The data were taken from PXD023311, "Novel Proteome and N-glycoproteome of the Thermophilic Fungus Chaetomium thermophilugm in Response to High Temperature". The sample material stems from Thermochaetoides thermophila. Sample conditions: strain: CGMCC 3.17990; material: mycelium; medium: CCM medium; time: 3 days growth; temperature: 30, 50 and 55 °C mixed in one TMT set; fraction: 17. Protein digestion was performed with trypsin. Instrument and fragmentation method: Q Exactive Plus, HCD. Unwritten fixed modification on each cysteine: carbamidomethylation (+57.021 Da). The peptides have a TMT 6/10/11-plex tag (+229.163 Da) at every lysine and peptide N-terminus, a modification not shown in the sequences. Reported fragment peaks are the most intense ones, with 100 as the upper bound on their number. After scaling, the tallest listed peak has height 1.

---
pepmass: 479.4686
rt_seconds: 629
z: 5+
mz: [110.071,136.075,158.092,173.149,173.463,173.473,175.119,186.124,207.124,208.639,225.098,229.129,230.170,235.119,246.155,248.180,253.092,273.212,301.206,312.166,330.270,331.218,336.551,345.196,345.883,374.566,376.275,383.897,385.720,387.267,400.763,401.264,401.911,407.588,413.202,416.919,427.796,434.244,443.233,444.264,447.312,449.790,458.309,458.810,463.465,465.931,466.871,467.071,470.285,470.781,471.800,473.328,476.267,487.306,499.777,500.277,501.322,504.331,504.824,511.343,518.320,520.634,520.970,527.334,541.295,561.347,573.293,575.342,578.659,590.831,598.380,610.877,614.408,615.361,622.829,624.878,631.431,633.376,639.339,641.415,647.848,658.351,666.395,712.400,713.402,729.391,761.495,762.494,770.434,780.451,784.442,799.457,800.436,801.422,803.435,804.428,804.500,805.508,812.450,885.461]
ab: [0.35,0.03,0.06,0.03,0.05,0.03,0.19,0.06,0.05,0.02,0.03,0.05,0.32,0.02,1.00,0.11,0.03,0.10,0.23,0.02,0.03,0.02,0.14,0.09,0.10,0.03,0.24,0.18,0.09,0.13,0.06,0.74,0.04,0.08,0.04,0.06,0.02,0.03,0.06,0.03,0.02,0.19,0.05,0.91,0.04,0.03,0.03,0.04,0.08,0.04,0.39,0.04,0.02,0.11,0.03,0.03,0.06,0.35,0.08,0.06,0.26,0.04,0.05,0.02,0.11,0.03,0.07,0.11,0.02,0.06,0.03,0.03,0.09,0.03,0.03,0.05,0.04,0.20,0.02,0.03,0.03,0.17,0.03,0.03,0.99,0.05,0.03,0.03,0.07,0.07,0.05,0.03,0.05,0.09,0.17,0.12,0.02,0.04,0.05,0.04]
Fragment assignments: 376.28 (y1 +K), 504.33 (y2 +Q), 633.38 (y3 +E), 770.43 (y4 +H), 385.72 (y4^2+), 885.46 (y5 +D), 443.23 (y5^2+), 499.78 (y6^2+ +I), 573.29 (y7^2+ +M(ox)), 622.83 (y8^2+ +V), 345.20 (b1 +D), 444.26 (b2 +V), 401.26 (b3^2+ +K), 449.79 (b4^2+ +P), 518.32 (b5^2+ +H), 345.88 (b5^3+), 575.34 (b6^2+ +N), 383.90 (b6^3+), 624.88 (b7^2+ +V), 416.92 (b7^3+), 465.93 (b8^3+ +M(ox)), 812.45 (b10^2+ +ID), 487.31 (y2-NH3), 615.36 (y3-H2O), 541.30 (y7-CH4SO^2+), 590.83 (y8-CH4SO^2+), 803.44 (b10-H2O^2+), 110.07 (H immonium), 230.17 (intact tag), 500.28 (y6^2+ isotope)
Sequence: DVKPHNVM(ox)IDHEQK [secure]
PTMs: oxidation on M8
Molecular formula: C96[13C]12H176N25[15N]3O30S
Precursor mass error: -3.1 ppm
Bond coverage: 13 of 13
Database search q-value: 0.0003
Source protein: Casein kinase II subunit alpha (CTHT_0060510, G0SF20)
Taxon: Chaetomium thermophilum
Stretches of unproven order: none
Likely co-fragmented peptide: APLSDAR, charge 2, m/z 479.78; its peaks: 175.12 (y1), 246.16 (y2), 511.34 (b3), 658.35 (y6), 713.40 (b5), 784.44 (b6)